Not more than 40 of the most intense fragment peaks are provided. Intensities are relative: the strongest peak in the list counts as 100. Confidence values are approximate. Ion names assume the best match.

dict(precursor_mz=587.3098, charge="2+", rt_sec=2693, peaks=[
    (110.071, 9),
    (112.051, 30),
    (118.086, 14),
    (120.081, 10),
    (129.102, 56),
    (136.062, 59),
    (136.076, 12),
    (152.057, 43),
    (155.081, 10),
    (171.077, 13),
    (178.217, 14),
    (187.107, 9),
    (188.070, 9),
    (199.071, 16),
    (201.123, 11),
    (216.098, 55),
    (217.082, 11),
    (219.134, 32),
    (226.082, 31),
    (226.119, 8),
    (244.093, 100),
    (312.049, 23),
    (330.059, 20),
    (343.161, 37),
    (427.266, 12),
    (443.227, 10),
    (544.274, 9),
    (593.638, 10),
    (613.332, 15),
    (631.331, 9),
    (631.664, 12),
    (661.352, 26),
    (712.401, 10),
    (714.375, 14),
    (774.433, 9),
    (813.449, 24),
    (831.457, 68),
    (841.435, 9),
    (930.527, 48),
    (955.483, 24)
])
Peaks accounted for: y1 at 118.086; y2 at 219.134; y6 at 661.352; y7 at 774.433; y8 at 831.457; y9 at 930.527; b2 at 244.093; b3 at 343.161; b9 at 955.483; y2-H2O at 201.123; y8-H2O at 813.449; b2-H2O at 226.082; a2 at 216.098; DT-H2O internal at 199.071; DT internal at 217.082; GLKQ internal at 427.266; KQAD internal at 443.227
Candidates, best first:
  NEVGLKQADTV (prob. 0.99)
PTMs: none
Share of listed intensity explained: 56%
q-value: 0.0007
Protein: Carbamoyl-phosphate synthase [ammonia], mitochondrial (CPS1, P31327)
Residues: 472-482
Organism: Homo sapiens
Measured neutral mass: 1172.605 Da
Stretches of unproven order: N1-E2, K6-D9

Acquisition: Sampled organism(s): Homo sapiens. Conditions of this sample: extract: HLA-I bound peptides (immunoprecipitation). No protease digestion was performed before the peptides were measured. MS/MS on Orbitrap Fusion Lumos, fragmentation by HCD.